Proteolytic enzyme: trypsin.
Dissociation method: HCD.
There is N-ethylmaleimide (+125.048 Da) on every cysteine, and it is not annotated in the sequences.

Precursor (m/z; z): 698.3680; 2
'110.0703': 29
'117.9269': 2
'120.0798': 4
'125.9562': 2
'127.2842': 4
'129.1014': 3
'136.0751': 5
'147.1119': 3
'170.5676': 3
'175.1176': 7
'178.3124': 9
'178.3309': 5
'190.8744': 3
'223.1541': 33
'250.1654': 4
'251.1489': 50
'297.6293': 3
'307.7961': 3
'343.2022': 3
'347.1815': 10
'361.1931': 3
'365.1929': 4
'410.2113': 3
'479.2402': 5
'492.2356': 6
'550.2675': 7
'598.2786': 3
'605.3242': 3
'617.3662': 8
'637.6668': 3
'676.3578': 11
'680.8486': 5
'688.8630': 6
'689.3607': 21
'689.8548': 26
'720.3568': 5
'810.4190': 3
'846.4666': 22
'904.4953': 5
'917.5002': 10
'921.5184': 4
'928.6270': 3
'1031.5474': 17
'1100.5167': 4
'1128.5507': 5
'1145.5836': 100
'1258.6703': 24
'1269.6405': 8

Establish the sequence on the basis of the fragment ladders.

Precursor neutral mass is 1394.721 Da (m/z 698.3680, charge state 2+).

Beginning at water plus a proton (19.018), read the y ions from the C-terminus:
y1 175.1176: +156.0998 = R
y2 361.1931: +186.0755 = W
y3 492.2356: +131.0425 = M
y4 605.3242: +113.0886 = L/I
y5 676.3578: +71.0336 = A
y7 846.4666: +170.1088 = possibly A + V, or G + L/I
y8 917.5002: +71.0336 = A
y9 1031.5474: +114.0472 = N
y10 1145.5836: +114.0362 = N
y11 1258.6703: +113.0867 = L/I
The last y ion falls 137.06 short of MH+, which corresponds to H

b ions: N-terminus first, starting mass one proton (1.007):
b2 251.1489: +250.1416 = possibly H + L/I
b3 365.1929: +114.0440 = N
b4 479.2402: +114.0473 = N
b5 550.2675: +71.0273 = A
b(n) 904.4953: +354.2278 = an unassigned stretch
Last b -> MH+ - H2O (whole peptide): 473.22 = an unassigned stretch

Result: HLNNA[170.1088 Da]ALMWR, incomplete where a mass is shown. L stands for leucine or isoleucine, which have the same mass.

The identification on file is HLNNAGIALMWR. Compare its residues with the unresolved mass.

GI accounts for the 170.1088 gap (calc. 170.106).
Its calculated mass is 1394.724 Da, and the precursor gives 1394.721.

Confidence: confident, 99%
Peaks accounted for:
110.07: Imm-H
175.12: y1
223.15: a2
251.15: b2
347.18: b3-18
361.19: y2
365.19: b3
479.24: b4
492.24: y3
550.27: b5
605.32: y4
676.36: y5
689.36: precursor-18^2+
689.85: precursor-17^2+
846.47: y7
904.50: b9
917.50: y8
1031.55: y9
1128.55: y10-17
1145.58: y10
1258.67: y11